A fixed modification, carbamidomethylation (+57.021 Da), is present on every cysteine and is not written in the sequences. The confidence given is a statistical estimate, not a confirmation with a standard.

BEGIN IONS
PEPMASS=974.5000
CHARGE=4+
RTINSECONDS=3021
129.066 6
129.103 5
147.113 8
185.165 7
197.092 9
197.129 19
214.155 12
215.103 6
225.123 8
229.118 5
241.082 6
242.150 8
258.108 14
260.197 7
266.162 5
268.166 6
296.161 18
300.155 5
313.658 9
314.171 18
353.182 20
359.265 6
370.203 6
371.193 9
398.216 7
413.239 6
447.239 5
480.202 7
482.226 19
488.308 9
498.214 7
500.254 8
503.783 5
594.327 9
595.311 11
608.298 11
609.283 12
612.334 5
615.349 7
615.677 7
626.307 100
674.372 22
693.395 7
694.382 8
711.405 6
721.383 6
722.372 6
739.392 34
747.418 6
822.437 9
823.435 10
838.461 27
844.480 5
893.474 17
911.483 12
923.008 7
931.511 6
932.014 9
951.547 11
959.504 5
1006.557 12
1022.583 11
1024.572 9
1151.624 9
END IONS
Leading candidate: EVDERPTEQYSDIGGLDKQIQELVEAIVLPMNHK at M+1 [strong]
Organism: Homo sapiens
Fragment assignments:
129.103 → y1-H2O
147.113 → y1
229.118 → b2
266.162 → y2-H2O
296.161 → internal EAI-H2O
300.155 → internal VEA
313.658 → y5++
314.171 → internal EAI
353.182 → internal IQE-H2O
370.203 → y6++
371.193 → internal IQE
398.216 → y3
413.239 → internal LVEA
480.202 → internal PMNH
609.283 → y5-NH3
626.307 → y5
722.372 → y6-NH3
739.392 → y6
838.461 → y7
923.008 → y16-NH3++
931.511 → y16++
932.014 → y16++ isotope
951.547 → y8
1022.583 → y9
1151.624 → y10

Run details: The sample analysed here came from Homo sapiens. Fragmentation used: HCD.